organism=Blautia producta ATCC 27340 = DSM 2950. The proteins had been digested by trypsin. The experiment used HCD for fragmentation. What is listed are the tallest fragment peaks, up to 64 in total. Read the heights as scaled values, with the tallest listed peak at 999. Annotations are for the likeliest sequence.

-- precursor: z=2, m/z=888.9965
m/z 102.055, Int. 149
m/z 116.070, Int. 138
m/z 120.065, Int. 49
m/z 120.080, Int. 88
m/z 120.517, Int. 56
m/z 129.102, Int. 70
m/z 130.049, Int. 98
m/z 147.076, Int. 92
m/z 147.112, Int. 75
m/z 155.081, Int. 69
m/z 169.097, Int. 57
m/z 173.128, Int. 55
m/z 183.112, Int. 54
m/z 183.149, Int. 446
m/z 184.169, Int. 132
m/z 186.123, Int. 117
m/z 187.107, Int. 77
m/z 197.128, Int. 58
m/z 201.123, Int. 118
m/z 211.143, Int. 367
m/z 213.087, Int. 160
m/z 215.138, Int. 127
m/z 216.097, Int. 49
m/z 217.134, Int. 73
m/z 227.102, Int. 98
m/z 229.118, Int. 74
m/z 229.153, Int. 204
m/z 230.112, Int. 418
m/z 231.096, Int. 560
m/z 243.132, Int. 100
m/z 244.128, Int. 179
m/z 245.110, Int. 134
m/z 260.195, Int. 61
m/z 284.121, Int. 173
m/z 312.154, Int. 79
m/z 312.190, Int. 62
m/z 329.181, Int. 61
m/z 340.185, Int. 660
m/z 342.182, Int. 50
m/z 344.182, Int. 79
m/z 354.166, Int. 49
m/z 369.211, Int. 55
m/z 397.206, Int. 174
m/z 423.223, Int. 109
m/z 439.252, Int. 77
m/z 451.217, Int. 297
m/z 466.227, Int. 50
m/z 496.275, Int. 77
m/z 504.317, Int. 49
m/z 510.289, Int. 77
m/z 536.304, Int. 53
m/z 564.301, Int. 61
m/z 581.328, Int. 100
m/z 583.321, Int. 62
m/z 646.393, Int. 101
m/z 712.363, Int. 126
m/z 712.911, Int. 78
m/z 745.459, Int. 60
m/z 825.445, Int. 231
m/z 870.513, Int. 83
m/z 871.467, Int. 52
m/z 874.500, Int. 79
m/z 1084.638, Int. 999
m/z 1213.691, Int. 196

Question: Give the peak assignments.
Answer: 147.112 y1, 260.195 y2, 504.317 y4, 646.393 y6, 745.459 y7, 874.500 y8, 1084.638 y10, 1213.691 y11, 354.166 b3, 451.217 b4, 564.301 b5, 129.102 y1-H2O, 213.087 a2, 423.223 a4, 536.304 a5, 340.185 internal ELP, 439.252 internal PIEV, 510.289 internal PIEVA, 581.328 internal PIEVAA, 102.055 E immonium

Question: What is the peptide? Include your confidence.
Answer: [Gln->pyro-Glu]-QELPLEPIEVAAMLIK
Probability: 99%

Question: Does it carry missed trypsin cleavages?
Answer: Count: 0.

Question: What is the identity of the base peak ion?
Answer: The ion y10 gives the peak at m/z 1084.638; it corresponds to the last 10 residues (PIEVAAMLIK), charge 1+.

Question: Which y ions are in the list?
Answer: y1, y2, y4, y6, y7, y8, y10 and y11.